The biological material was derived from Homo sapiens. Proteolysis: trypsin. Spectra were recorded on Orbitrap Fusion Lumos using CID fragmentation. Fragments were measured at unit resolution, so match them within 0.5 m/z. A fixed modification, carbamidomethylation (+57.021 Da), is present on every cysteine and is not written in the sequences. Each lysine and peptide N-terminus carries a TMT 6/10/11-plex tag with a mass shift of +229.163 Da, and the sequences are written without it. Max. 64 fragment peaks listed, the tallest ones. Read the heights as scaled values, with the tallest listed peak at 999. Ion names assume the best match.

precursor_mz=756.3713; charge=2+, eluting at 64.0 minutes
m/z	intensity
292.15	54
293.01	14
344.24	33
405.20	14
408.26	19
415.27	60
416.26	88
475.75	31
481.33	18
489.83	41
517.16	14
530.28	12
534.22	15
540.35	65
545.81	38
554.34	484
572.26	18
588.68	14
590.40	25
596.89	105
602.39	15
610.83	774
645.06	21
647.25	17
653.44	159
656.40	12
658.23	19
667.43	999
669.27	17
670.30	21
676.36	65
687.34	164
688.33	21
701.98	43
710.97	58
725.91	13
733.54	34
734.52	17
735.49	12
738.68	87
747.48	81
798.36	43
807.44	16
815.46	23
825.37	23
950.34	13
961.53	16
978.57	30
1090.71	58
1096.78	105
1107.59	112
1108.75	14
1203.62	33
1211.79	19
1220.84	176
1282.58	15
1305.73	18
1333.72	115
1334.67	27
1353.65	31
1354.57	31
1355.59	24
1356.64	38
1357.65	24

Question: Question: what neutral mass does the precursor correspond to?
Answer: 1510.728 Da, i.e. (m/z − 1.00728) × 2.

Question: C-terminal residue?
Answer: Cysteine (C).

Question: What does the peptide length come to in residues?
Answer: It contains 10 residues.

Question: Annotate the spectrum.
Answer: y2 +LC at 292.15, y3 +L at 405.20, y6 +QYE at 825.37, b2 +AD at 416.26, b4 +RD at 687.34, b5 +Q at 815.46, b6 +Y at 978.57, b6²⁺ at 489.83, b7 +E at 1107.59, b8²⁺ +L at 610.83, b9 +L at 1333.72, b9²⁺ at 667.43, b4-NH3 at 670.30, b5-NH3 at 798.36, b8-NH3 at 1203.62, b3-H2O or b7²⁺ at 554.34, p-H2O²⁺ at 747.48, b4+i at 688.33, b7+i at 1108.75, b9+i at 1334.67

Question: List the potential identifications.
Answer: ADRDQYELLC
ID confidence: almost certain, 99%
Lower-ranked matches: none

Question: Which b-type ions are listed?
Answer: b2, b4, b5, b6, b7, b8 and b9.

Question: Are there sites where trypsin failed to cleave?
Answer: 1 missed: after R3.

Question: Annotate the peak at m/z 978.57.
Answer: The peak at m/z 978.57 comes from b6, that is, the first 6 residues (ADRDQY), charge 1+.